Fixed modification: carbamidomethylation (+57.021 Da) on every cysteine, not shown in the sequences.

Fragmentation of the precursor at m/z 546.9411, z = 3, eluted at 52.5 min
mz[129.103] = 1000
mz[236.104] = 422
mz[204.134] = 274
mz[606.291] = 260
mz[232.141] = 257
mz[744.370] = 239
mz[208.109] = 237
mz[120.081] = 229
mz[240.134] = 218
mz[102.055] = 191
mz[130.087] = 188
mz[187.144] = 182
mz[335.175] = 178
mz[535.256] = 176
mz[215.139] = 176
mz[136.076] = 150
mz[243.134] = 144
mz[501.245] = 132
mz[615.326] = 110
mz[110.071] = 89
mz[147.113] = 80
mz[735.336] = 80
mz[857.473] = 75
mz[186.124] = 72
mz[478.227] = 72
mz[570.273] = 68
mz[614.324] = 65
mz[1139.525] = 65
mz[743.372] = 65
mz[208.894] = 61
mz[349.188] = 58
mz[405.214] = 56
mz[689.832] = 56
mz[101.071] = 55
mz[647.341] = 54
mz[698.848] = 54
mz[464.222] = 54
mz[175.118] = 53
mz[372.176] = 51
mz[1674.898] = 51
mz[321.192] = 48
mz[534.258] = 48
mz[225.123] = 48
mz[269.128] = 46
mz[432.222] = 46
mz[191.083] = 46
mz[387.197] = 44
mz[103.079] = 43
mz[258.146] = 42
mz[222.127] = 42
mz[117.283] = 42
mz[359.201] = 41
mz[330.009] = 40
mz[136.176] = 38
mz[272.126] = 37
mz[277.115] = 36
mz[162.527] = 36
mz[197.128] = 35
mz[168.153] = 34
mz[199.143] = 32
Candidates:
1. [Formyl]-TIEKFEKEAAEMGK	favoured, 80%
2. T[Formyl]IEKFEKEAAEMGK	outside chance, 5%
Peak labels (top candidate):
mz[129.103] = 1000 "y1-H2O"
mz[236.104] = 422 "?"
mz[204.134] = 274 "y2"
mz[606.291] = 260 "y6"
mz[232.141] = 257 "?"
mz[744.370] = 239 "?"
mz[208.109] = 237 "?"
mz[120.081] = 229 "imm(F)"
mz[240.134] = 218 "?"
mz[102.055] = 191 "a1"
mz[130.087] = 188 "y1-NH3"
mz[187.144] = 182 "?"
mz[335.175] = 178 "y3"
mz[535.256] = 176 "y5"
mz[215.139] = 176 "a2"
mz[136.076] = 150 "?"
mz[243.134] = 144 "b2"
mz[501.245] = 132 "?"
mz[615.326] = 110 "?"
mz[110.071] = 89 "?"
mz[147.113] = 80 "y1"
mz[735.336] = 80 "y7"
mz[857.473] = 75 "?"
mz[186.124] = 72 "y2-H2O"
mz[478.227] = 72 "?"
mz[570.273] = 68 "y10²⁺"
mz[614.324] = 65 "?"
mz[1139.525] = 65 "y10"
mz[743.372] = 65 "?"
mz[208.894] = 61 "?"
mz[349.188] = 58 "?"
mz[405.214] = 56 "int(EKF)"
mz[689.832] = 56 "y12-H2O²⁺"
mz[101.071] = 55 "?"
mz[647.341] = 54 "b5"
mz[698.848] = 54 "y12²⁺"
mz[464.222] = 54 "y4"
mz[175.118] = 53 "?"
mz[372.176] = 51 "b3"
mz[1674.898] = 51 "?"
mz[321.192] = 48 "?"
mz[534.258] = 48 "int(EKFE)"
mz[225.123] = 48 "b2-H2O"
mz[269.128] = 46 "?"
mz[432.222] = 46 "y8²⁺"
mz[191.083] = 46 "?"
mz[387.197] = 44 "?"
mz[103.079] = 43 "?"
mz[258.146] = 42 "?"
mz[222.127] = 42 "?"
mz[117.283] = 42 "?"
mz[359.201] = 41 "?"
mz[330.009] = 40 "?"
mz[136.176] = 38 "?"
mz[272.126] = 37 "int(EAA)"
mz[277.115] = 36 "?"
mz[162.527] = 36 "?"
mz[197.128] = 35 "?"
mz[168.153] = 34 "?"
mz[199.143] = 32 "?"

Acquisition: The sample comes from Homo sapiens. Experimental condition: run type: fraction series; material: kidney cortex biopsy, pooled; fraction: gel slice 14. Enzyme used for proteolysis: trypsin. MS/MS acquired on Q Exactive HF.